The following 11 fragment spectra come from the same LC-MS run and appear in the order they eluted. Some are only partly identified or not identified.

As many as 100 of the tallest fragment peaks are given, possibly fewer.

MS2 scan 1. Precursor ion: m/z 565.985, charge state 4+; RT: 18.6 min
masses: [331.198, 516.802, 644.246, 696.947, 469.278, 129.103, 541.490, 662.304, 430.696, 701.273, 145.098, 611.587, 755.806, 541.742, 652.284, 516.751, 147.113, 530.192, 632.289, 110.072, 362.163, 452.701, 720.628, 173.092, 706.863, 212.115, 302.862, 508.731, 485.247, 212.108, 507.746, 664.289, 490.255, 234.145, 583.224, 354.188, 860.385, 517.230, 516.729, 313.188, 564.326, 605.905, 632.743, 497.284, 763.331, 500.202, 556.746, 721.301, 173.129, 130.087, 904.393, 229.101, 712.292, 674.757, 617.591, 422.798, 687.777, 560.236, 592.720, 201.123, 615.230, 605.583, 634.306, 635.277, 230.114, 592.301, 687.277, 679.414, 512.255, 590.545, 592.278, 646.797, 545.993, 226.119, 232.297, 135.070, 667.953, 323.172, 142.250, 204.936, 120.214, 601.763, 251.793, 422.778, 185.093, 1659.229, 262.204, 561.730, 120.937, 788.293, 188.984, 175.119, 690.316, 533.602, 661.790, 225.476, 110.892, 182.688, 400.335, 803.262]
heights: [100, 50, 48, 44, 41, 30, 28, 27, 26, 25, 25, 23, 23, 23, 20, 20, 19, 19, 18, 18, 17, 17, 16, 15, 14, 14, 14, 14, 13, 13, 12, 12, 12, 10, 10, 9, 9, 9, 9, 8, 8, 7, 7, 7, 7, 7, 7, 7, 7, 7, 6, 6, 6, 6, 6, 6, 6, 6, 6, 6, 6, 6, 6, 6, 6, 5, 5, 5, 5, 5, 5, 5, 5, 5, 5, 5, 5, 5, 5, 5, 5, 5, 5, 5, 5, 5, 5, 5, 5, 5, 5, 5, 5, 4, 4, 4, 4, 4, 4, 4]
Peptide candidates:
1) TASRS(+79.97)PASC(+57.02)HEHPMADDPSK	80%
2) TAS(+79.97)RSPASC(+57.02)HEHPMADDPSK	20%
Too few site-determining ions to place the modification firmly.
Interpreted peaks (top candidate): 147.113 -> y1 | 234.145 -> y2 | 331.198 -> y3 | 632.289 -> y6 | 763.331 -> y7 | 860.385 -> y8 | 430.696 -> y8++ | 712.292 -> y12++ | 755.806 -> y13++ | 560.236 -> y15+++ | 696.947 -> y18+++ | 720.628 -> y19+++ | 173.092 -> b2 | 583.224 -> b5 | 632.743 -> b11++ | 701.273 -> b12++ | 500.202 -> b13+++ | 605.905 -> b16+++ | 644.246 -> b17+++ | 129.103 -> y1-H2O | 130.087 -> y1-NH3 | 313.188 -> y3-H2O | 485.247 -> b5-H3PO4 | 652.284 -> b12-H3PO4++ | 145.098 -> a2 | 541.490 -> precursor-H3PO4++++ | 561.730 -> precursor-NH3++++ | 185.093 -> int(PS) | 229.101 -> int(PM) | 530.192 -> int(PMADD) | 110.072 -> immonium H | 541.742 -> precursor-H3PO4++++ isotope

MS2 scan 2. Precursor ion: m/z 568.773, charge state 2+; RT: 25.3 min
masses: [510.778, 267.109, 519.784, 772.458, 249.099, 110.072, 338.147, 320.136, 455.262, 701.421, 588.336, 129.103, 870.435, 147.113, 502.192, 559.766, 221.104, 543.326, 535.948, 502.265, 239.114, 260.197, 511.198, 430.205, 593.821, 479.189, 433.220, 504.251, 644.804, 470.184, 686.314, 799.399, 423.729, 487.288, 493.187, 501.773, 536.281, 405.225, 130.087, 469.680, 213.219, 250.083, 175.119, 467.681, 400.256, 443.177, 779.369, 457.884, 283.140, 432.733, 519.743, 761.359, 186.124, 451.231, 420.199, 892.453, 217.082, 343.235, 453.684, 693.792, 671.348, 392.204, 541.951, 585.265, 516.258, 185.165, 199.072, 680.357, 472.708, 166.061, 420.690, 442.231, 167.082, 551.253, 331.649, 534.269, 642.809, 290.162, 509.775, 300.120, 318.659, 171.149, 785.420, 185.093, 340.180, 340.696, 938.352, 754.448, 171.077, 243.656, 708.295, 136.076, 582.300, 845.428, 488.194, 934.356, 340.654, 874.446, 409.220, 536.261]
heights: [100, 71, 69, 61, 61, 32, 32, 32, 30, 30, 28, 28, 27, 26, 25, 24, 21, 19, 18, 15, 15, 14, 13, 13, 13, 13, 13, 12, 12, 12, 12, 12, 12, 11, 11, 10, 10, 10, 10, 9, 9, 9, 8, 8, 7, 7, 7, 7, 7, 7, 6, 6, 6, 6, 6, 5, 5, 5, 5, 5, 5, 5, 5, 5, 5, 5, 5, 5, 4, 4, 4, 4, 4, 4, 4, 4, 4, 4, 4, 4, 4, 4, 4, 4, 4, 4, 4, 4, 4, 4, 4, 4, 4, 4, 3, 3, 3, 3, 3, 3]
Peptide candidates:
1) EHALTSGT(+79.97)IK	90%
2) EHALTS(+79.97)GTIK	5%
Too few site-determining ions to place the modification firmly.
Monoisotopic mass: 1135.5275 Da
Interpreted peaks (top candidate): 147.113 -> y1 | 260.197 -> y2 | 585.265 -> y5 | 686.314 -> y6 | 799.399 -> y7 | 870.435 -> y8 | 504.251 -> y9++ | 267.109 -> b2 | 338.147 -> b3 | 451.231 -> b4 | 129.103 -> y1-H2O | 130.087 -> y1-NH3 | 343.235 -> y3-H3PO4 | 400.256 -> y4-H3PO4 | 487.288 -> y5-H3PO4 | 588.336 -> y6-H3PO4 | 701.421 -> y7-H3PO4 | 772.458 -> y8-H3PO4 | 455.262 -> y9-H3PO4++ | 249.099 -> b2-H2O | 320.136 -> b3-H2O | 433.220 -> b4-H2O | 534.269 -> b5-H2O | 779.369 -> b8-H3PO4 | 892.453 -> b9-H3PO4 | 239.114 -> a2 | 519.784 -> precursor-H3PO4++ | 559.766 -> precursor-H2O++ | 110.072 -> immonium H

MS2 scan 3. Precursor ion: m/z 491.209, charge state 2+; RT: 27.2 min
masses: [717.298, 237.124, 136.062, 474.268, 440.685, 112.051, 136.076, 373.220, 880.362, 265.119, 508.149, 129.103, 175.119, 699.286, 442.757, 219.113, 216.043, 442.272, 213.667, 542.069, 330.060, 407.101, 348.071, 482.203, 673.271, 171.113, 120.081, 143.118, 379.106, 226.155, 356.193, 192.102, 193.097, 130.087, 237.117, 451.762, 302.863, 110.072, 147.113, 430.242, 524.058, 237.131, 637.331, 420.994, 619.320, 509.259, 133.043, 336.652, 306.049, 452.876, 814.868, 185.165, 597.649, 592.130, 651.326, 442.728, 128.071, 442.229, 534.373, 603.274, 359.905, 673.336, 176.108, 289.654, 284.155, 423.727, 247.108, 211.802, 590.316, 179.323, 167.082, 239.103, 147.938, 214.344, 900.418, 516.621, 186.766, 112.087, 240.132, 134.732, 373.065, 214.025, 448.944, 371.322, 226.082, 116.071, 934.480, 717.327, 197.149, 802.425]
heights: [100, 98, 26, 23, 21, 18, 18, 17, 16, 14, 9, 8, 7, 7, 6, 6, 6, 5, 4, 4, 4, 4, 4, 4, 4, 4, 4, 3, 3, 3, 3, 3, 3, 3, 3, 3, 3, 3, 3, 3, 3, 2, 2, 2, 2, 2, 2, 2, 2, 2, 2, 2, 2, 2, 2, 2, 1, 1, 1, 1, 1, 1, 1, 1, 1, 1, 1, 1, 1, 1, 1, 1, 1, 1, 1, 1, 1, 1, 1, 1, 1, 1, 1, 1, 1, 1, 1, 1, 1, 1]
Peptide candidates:
1) TYY(+79.97)TPTR	98%
Monoisotopic mass: 980.4005 Da
Interpreted peaks: 175.119 -> y1 | 373.220 -> y3 | 474.268 -> y4 | 717.298 -> y5 | 880.362 -> y6 | 440.685 -> y6++ | 265.119 -> b2 | 508.149 -> b3 | 356.193 -> y3-NH3 | 699.286 -> y5-H2O | 247.108 -> b2-H2O | 237.124 -> a2 | 482.203 -> precursor-H2O++ | 379.106 -> int(YY(+79.97)-CO) | 407.101 -> int(YY(+79.97)) | 112.087 -> immonium R-NH3 | 136.076 -> immonium Y | 216.043 -> immonium Y(ph)

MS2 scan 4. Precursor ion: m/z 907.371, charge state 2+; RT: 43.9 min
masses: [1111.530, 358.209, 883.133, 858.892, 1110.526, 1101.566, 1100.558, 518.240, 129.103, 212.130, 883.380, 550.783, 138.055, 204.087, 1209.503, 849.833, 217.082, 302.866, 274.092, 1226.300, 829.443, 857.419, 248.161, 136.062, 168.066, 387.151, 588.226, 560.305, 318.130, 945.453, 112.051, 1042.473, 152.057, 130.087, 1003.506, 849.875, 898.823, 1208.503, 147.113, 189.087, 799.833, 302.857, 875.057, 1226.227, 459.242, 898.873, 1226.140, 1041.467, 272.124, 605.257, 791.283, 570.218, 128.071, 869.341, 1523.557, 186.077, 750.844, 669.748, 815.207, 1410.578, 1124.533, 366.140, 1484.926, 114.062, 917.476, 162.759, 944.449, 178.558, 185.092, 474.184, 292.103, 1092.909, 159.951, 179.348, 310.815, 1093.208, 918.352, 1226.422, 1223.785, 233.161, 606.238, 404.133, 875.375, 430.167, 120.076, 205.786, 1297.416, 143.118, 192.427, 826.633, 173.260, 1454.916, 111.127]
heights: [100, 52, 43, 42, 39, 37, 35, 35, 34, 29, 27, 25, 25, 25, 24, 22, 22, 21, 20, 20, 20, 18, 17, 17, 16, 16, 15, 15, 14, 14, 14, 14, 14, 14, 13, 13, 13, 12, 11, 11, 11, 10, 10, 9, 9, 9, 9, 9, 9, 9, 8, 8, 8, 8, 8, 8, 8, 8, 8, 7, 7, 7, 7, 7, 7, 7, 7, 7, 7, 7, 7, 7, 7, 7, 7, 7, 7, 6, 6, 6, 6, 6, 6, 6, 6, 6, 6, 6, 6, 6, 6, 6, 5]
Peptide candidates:
1) SETSSNPS(+79.97)SPEIC(+57.02)PNK	65%
2) SETSSNPSS(+79.97)PEIC(+57.02)PNK	30%
Too few site-determining ions to place the modification firmly.
Interpreted peaks (top candidate): 147.113 -> y1 | 358.209 -> y3 | 518.240 -> y4 | 857.419 -> y7 | 944.449 -> y8 | 1208.503 -> y10 | 217.082 -> b2 | 318.130 -> b3 | 606.238 -> b6 | 129.103 -> y1-H2O | 130.087 -> y1-NH3 | 1110.526 -> y10-H3PO4 | 387.151 -> b4-H2O | 474.184 -> b5-H2O | 588.226 -> b6-H2O | 189.087 -> a2

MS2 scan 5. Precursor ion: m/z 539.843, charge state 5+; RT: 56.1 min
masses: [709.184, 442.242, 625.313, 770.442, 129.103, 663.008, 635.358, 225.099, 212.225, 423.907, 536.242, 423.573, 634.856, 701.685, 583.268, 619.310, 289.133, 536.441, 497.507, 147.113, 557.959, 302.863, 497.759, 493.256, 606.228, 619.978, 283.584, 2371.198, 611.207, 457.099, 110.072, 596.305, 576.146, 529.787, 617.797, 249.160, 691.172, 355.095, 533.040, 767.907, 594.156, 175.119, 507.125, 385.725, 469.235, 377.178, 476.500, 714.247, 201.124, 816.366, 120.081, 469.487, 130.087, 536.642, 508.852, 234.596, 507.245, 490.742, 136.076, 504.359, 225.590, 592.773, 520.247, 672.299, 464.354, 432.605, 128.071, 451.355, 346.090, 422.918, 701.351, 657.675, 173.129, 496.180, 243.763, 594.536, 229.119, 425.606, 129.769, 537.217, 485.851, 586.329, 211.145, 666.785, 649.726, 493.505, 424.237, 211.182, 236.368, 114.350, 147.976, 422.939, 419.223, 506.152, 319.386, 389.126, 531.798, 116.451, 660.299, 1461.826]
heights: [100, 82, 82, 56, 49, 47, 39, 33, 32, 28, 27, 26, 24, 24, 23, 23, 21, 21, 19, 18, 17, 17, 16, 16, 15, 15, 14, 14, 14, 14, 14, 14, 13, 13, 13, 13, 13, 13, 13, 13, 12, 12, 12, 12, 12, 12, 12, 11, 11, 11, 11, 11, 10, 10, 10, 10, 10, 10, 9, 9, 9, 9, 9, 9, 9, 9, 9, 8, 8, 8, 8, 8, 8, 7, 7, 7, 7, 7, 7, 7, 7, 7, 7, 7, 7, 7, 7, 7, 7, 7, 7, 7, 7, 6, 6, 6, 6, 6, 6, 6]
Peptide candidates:
1) SHS(+79.97)DSDLSDHHEPIC(+57.02)KPGLELNK	95%
Monoisotopic mass: 2694.1745 Da
Interpreted peaks: 147.113 -> y1 | 770.442 -> y7 | 385.725 -> y7++ | 529.787 -> y9++ | 586.329 -> y10++ | 634.856 -> y11++ | 423.573 -> y11+++ | 767.907 -> y13++ | 557.959 -> y14+++ | 596.305 -> y15+++ | 625.313 -> y16+++ | 663.008 -> y17+++ | 701.351 -> y18+++ | 225.099 -> b2 | 507.125 -> b4 | 594.156 -> b5 | 709.184 -> b6 | 355.095 -> b6++ | 649.726 -> b11++ | 714.247 -> b12++ | 476.500 -> b12+++ | 508.852 -> b13+++ | 129.103 -> y1-H2O | 130.087 -> y1-NH3 | 496.180 -> b5-H3PO4 | 576.146 -> b5-H2O | 611.207 -> b6-H3PO4 | 691.172 -> b6-H2O | 346.090 -> b6-H2O++ | 520.247 -> precursor-H3PO4^5 | 536.242 -> precursor-H2O^5 | 536.441 -> precursor-NH3^5 | 173.129 -> int(LS-CO) | 201.124 -> int(LS) | 211.145 -> int(PI) | 229.119 -> int(DL) | 289.133 -> int(C(+57.02)K) | 110.072 -> immonium H | 423.907 -> y11+++ isotope | 536.642 -> precursor-NH3^5 isotope

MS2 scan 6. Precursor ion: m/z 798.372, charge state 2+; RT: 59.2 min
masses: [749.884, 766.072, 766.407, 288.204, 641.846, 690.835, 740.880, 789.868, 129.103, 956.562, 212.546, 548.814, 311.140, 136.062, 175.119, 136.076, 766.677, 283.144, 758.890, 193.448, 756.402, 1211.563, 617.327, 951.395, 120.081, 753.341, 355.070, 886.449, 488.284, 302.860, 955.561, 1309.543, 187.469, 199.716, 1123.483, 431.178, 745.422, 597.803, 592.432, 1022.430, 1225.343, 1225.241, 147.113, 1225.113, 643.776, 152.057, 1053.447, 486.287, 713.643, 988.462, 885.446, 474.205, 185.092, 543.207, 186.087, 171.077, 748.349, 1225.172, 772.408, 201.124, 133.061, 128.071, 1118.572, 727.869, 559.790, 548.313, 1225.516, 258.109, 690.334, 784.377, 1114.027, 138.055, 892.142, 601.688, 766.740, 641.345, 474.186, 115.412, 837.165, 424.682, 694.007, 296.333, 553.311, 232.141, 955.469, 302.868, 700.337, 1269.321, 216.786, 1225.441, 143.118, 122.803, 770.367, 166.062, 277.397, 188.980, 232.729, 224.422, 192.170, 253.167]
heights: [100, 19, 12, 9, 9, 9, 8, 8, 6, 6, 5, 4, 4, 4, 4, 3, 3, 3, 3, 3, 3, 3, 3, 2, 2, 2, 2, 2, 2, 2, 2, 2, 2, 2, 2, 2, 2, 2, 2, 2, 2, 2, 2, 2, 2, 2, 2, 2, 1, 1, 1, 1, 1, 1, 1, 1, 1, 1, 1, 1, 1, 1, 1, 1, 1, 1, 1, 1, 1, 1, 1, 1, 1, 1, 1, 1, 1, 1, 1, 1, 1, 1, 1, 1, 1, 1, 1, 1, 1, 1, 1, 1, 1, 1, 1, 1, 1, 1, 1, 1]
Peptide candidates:
1) TDGEAS(+79.97)PLKEAEIR	90%
Monoisotopic mass: 1594.7240 Da
Interpreted peaks: 175.119 -> y1 | 288.204 -> y2 | 488.284 -> y4 | 617.327 -> y5 | 745.422 -> y6 | 955.561 -> y8 | 690.334 -> y12++ | 474.186 -> b5 | 548.313 -> y10-H3PO4++ | 641.345 -> y12-H3PO4++ | 543.207 -> b6-H3PO4 | 753.341 -> b8-H3PO4

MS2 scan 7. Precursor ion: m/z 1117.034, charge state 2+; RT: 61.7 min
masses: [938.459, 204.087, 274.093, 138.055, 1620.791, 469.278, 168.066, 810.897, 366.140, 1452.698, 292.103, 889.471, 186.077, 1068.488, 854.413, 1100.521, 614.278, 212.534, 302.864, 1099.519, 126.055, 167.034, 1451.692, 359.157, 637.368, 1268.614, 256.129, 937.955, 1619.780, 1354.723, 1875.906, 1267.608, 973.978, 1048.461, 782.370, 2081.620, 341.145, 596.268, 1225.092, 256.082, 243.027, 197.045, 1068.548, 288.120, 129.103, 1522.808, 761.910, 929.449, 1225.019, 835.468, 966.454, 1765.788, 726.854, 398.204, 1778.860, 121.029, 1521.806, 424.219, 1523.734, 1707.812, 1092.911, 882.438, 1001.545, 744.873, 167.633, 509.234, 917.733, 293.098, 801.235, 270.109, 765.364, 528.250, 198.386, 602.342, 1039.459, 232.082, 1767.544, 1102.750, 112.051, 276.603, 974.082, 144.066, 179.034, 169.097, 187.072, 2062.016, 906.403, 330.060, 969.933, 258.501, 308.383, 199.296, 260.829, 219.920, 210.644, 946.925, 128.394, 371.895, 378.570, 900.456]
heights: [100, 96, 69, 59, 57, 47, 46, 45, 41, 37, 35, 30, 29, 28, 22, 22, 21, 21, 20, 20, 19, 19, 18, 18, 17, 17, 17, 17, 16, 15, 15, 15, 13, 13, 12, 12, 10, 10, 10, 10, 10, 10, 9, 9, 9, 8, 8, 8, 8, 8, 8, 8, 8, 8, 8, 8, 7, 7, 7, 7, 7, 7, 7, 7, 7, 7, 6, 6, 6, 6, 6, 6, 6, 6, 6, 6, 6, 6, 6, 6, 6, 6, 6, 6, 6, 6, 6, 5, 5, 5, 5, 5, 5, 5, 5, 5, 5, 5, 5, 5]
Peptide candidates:
1) ESAAPASPAPSPAPS(+79.97)PTPAPPQK	85%
2) ESAAPASPAPSPAPSPT(+79.97)PAPPQK	5%
Too few site-determining ions to place the modification firmly.
Monoisotopic mass: 2232.0464 Da
Interpreted peaks (top candidate): 469.278 -> y4 | 637.368 -> y6 | 835.468 -> y8 | 1099.519 -> y10 | 1267.608 -> y12 | 1451.692 -> y14 | 1619.780 -> y16 | 937.955 -> y19++ | 288.120 -> b3 | 359.157 -> b4 | 614.278 -> b7 | 782.370 -> b9 | 966.454 -> b11 | 129.103 -> y1-H2O | 1001.545 -> y10-H3PO4 | 1521.806 -> y16-H3PO4 | 929.449 -> y19-NH3++ | 270.109 -> b3-H2O | 341.145 -> b4-H2O | 509.234 -> b6-H2O | 596.268 -> b7-H2O | 938.459 -> a11 | 1100.521 -> y10 isotope | 1268.614 -> y12 isotope | 1522.808 -> y16-H3PO4 isotope

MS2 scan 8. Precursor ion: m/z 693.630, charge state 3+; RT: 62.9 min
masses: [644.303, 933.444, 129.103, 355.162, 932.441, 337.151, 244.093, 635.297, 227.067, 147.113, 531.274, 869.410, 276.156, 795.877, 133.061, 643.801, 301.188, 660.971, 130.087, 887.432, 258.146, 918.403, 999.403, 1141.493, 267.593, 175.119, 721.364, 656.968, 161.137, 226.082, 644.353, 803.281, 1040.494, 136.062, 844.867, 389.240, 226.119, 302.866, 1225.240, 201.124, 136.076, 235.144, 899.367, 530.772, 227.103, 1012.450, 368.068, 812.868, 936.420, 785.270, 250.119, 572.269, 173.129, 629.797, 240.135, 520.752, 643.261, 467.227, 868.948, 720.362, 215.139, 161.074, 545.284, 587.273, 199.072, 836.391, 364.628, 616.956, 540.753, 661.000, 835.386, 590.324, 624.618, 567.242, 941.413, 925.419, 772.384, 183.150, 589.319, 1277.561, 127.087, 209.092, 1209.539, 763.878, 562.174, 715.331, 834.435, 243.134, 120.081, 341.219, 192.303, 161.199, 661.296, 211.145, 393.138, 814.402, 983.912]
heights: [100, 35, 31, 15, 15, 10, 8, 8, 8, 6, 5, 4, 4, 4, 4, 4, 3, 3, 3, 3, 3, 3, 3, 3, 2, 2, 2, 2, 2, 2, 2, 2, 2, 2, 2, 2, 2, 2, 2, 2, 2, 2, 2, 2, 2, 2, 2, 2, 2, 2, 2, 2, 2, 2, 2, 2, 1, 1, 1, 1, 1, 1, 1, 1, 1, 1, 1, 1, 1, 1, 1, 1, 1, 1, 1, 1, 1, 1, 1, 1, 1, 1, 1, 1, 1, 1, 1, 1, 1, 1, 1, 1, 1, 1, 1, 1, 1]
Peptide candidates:
1) DQFGSSHS(+79.97)LPEVQQHM(+15.99)R	50%
2) DQFGS(+79.97)SHSLPEVQQHM(+15.99)R	25%
3) DQFGSS(+79.97)HSLPEVQQHM(+15.99)R	25%
Too few site-determining ions to place the modification firmly.
Interpreted peaks (top candidate): 175.119 -> y1 | 587.273 -> y4 | 715.331 -> y5 | 814.402 -> y6 | 1040.494 -> y8 | 520.752 -> y8++ | 844.867 -> y14++ | 918.403 -> y15++ | 244.093 -> b2 | 795.877 -> y14-H3PO4++ | 812.868 -> y14-CH4SO++ | 869.410 -> y15-H3PO4++ | 933.444 -> y16-H3PO4++ | 226.082 -> b2-H2O | 227.067 -> b2-NH3 | 941.413 -> b9-H3PO4 | 660.971 -> precursor-H3PO4+++ | 120.081 -> immonium F

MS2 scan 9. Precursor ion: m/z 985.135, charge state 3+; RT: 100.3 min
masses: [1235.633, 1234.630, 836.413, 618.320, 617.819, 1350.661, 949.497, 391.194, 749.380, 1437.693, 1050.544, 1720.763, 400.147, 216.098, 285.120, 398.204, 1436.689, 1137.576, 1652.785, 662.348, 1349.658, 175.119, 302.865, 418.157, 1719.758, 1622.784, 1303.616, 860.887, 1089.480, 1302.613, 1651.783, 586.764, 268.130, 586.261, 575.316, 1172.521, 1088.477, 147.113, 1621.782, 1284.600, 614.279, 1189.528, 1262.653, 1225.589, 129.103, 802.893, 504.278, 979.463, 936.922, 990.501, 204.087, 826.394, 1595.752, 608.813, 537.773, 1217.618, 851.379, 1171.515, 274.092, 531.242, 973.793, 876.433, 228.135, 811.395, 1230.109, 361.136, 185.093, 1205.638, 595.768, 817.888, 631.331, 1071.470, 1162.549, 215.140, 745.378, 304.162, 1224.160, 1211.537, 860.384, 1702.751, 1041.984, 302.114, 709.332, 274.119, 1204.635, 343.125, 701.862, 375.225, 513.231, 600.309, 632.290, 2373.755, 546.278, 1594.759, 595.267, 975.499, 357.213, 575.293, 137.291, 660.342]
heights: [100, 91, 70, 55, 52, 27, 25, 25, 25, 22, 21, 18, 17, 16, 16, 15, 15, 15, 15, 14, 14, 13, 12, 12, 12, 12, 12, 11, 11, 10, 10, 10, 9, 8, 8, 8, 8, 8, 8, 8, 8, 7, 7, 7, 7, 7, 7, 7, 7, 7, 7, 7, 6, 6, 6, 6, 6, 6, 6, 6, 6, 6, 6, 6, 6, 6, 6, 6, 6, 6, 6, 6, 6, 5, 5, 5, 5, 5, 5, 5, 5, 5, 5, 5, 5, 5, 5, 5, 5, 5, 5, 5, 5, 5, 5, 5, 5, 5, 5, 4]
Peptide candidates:
1) SQS(+79.97)LPHSATVTLGGTSDPSTLSSSALSER	65%
2) SQSLPHS(+79.97)ATVTLGGTSDPSTLSSSALSER	25%
Too few site-determining ions to place the modification firmly.
Interpreted peaks (top candidate): 175.119 -> y1 | 304.162 -> y2 | 391.194 -> y3 | 504.278 -> y4 | 575.316 -> y5 | 662.348 -> y6 | 749.380 -> y7 | 836.413 -> y8 | 949.497 -> y9 | 1050.544 -> y10 | 1137.576 -> y11 | 1234.630 -> y12 | 617.819 -> y12++ | 1349.658 -> y13 | 1436.689 -> y14 | 1594.759 -> y16 | 1651.783 -> y17 | 826.394 -> y17++ | 216.098 -> b2 | 1088.477 -> b10 | 1189.528 -> b11 | 595.267 -> b11++ | 1302.613 -> b12 | 1719.758 -> b17 | 860.384 -> b17++ | 608.813 -> y12-H2O++ | 817.888 -> y17-NH3++ | 285.120 -> b3-H3PO4 | 398.204 -> b4-H3PO4 | 990.501 -> b10-H3PO4 | 1171.515 -> b11-H2O | 546.278 -> b11-H3PO4++ | 586.261 -> b11-H2O++ | 1204.635 -> b12-H3PO4 | 1284.600 -> b12-H2O | 631.331 -> b13-H3PO4++ | 1621.782 -> b17-H3PO4 | 811.395 -> b17-H3PO4++ | 851.379 -> b17-H2O++ | 979.463 -> precursor-NH3+++ | 185.093 -> int(PS) | 215.140 -> int(TL) | 228.135 -> int(LGG) | 361.136 -> int(GTSD) | 586.764 -> b11-H2O++ isotope | 595.768 -> b11++ isotope | 618.320 -> y12++ isotope | 860.887 -> b17++ isotope | 1172.521 -> b11-H2O isotope | 1205.638 -> b12-H3PO4 isotope | 1235.633 -> y12 isotope | 1303.616 -> b12 isotope | 1437.693 -> y14 isotope | 1595.752 -> y16 isotope | 1622.784 -> b17-H3PO4 isotope | 1652.785 -> y17 isotope | 1720.763 -> b17 isotope

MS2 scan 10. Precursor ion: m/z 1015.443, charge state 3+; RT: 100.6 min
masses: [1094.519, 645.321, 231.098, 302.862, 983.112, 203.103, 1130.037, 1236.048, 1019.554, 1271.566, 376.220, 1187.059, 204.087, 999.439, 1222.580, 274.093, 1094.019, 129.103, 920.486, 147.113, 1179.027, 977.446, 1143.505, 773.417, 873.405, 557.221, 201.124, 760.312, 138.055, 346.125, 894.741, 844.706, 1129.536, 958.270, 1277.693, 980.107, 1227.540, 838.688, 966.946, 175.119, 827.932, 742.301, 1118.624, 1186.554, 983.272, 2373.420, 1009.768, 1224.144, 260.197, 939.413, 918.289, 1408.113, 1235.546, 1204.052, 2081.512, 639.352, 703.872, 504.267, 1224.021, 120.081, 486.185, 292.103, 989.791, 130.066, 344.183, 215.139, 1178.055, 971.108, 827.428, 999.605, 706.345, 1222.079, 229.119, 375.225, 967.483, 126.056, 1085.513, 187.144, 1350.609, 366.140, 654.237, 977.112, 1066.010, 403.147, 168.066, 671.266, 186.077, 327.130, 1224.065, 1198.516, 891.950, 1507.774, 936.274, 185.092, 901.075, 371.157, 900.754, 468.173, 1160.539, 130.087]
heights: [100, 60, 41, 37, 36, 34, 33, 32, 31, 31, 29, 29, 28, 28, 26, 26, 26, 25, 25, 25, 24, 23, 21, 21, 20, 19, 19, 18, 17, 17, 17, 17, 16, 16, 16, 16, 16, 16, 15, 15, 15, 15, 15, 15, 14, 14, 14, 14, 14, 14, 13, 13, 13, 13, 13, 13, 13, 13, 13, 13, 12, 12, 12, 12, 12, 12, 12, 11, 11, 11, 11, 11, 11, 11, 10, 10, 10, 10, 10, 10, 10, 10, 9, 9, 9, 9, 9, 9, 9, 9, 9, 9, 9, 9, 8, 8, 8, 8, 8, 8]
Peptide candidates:
1) TEDGTANAGS(+79.97)DYEFTEGTVVFKPGDTQK	95%
Monoisotopic mass: 3043.2972 Da
Interpreted peaks: 147.113 -> y1 | 376.220 -> y3 | 645.321 -> y6 | 773.417 -> y7 | 920.486 -> y8 | 1019.554 -> y9 | 1118.624 -> y10 | 827.428 -> y15++ | 891.950 -> y16++ | 1235.546 -> y22++ | 231.098 -> b2 | 346.125 -> b3 | 403.147 -> b4 | 760.312 -> b8 | 129.103 -> y1-H2O | 130.087 -> y1-NH3 | 1094.019 -> y20-H3PO4++ | 1129.536 -> y21-H3PO4++ | 1186.554 -> y22-H3PO4++ | 1222.079 -> y23-H3PO4++ | 486.185 -> b5-H2O | 557.221 -> b6-H2O | 671.266 -> b7-H2O | 742.301 -> b8-H2O | 203.103 -> a2 | 1009.768 -> precursor-NH3+++ | 371.157 -> int(PGDT) | 120.081 -> immonium F | 827.932 -> y15++ isotope | 1130.037 -> y21-H3PO4++ isotope | 1187.059 -> y22-H3PO4++ isotope | 1222.580 -> y23-H3PO4++ isotope | 1236.048 -> y22++ isotope

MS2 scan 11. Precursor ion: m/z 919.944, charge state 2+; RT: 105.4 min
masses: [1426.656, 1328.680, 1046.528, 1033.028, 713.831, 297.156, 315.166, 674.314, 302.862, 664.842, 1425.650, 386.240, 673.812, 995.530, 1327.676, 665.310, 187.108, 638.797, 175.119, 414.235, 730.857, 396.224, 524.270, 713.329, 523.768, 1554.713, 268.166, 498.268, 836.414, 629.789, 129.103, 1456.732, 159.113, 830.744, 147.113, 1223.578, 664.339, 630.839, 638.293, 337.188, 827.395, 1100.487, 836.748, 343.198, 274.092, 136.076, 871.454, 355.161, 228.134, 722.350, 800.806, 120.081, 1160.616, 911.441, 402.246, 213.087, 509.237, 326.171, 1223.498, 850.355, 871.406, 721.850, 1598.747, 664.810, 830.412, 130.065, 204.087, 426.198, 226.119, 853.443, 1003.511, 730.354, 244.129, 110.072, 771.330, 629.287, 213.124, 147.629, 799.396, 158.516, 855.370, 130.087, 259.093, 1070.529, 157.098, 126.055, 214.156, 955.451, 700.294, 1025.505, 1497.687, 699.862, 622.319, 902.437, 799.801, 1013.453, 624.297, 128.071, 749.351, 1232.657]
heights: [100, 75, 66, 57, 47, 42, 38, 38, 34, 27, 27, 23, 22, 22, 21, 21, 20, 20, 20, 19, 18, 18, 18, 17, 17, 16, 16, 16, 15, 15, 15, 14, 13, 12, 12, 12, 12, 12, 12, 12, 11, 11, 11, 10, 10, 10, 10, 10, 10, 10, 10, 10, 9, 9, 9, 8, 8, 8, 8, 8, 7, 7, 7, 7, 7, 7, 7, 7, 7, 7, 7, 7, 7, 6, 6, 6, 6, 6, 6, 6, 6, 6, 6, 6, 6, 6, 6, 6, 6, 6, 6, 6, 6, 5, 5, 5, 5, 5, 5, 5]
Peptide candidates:
1) VSVGAPDLSLEASEGS(+79.97)IK	80%
2) VSVGAPDLSLEAS(+79.97)EGSIK	20%
Too few site-determining ions to place the modification firmly.
Interpreted peaks (top candidate): 147.113 -> y1 | 700.294 -> y6 | 771.330 -> y7 | 1013.453 -> y9 | 1100.487 -> y10 | 1425.650 -> y13 | 713.329 -> y13++ | 187.108 -> b2 | 343.198 -> b4 | 414.235 -> b5 | 129.103 -> y1-H2O | 130.087 -> y1-NH3 | 386.240 -> y4-H3PO4 | 1327.676 -> y13-H3PO4 | 664.339 -> y13-H3PO4++ | 699.862 -> y14-H3PO4++ | 268.166 -> b3-H2O | 396.224 -> b5-H2O | 159.113 -> a2

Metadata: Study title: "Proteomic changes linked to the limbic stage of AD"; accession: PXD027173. The biological source of the sample is Homo sapiens. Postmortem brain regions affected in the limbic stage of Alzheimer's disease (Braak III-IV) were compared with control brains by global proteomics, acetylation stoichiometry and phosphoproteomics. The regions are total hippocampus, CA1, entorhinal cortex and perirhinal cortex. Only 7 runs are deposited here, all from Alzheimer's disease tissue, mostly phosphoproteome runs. The proteins had been digested by trypsin. The measurements used Q Exactive HF as the mass spectrometer and HCD for fragmentation.